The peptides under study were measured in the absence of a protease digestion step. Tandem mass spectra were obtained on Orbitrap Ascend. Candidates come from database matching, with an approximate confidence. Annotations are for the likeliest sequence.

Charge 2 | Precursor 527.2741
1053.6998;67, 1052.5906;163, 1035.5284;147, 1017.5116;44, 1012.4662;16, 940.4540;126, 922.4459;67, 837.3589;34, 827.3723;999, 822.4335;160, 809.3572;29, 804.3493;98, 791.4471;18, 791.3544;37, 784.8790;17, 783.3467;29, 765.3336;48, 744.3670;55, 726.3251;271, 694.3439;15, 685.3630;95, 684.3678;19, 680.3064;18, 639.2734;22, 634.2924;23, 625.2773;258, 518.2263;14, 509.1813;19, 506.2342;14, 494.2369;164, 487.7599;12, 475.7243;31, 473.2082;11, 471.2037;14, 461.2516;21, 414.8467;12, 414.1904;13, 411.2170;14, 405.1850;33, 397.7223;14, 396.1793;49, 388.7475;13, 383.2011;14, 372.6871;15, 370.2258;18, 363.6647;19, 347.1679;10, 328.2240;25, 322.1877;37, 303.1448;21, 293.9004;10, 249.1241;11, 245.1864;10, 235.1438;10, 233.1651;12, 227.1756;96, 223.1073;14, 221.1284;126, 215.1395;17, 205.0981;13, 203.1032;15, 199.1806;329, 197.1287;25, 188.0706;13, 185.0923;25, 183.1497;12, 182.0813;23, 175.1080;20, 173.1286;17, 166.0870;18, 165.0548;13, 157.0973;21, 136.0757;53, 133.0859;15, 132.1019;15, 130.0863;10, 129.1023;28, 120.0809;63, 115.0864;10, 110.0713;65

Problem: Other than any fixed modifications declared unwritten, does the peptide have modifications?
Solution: No, there is none to report.

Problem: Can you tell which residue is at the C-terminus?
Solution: That is phenylalanine (F).

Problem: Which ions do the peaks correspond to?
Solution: 166.0870 y1 +F; 322.1877 y2 +R; 494.2369 y4 +GD; 625.2773 y5 +M; 726.3251 y6 +T; 363.6647 y6++; 827.3723 y7 +T; 414.1904 y7++; 940.4540 y8 +L; 227.1756 b2 +LL; 328.2240 b3 +T; 809.3572 y7-H2O; 405.1850 y7-H2O++; 922.4459 y8-H2O; 199.1806 a2; 175.1080 internal-TT-CO; 185.0923 internal-TT-H2O; 197.1287 internal-LT-H2O; 203.1032 internal-TT; 215.1395 internal-LT; 120.0809 imm. F

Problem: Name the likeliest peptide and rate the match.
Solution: LLTTMGDRF (99%)

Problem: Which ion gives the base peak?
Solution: You are looking at y7 at m/z 827.3723, which corresponds to the last 7 residues (TTMGDRF), charge 1+.

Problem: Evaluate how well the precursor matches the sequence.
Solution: m/z calculated: 527.2735. Resulting error: +1.1 ppm.

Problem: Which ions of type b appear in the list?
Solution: b2 and b3.

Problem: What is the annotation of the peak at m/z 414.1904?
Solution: At m/z 414.1904 the ion is y7++, which denotes the last 7 residues (TTMGDRF), charge 2+.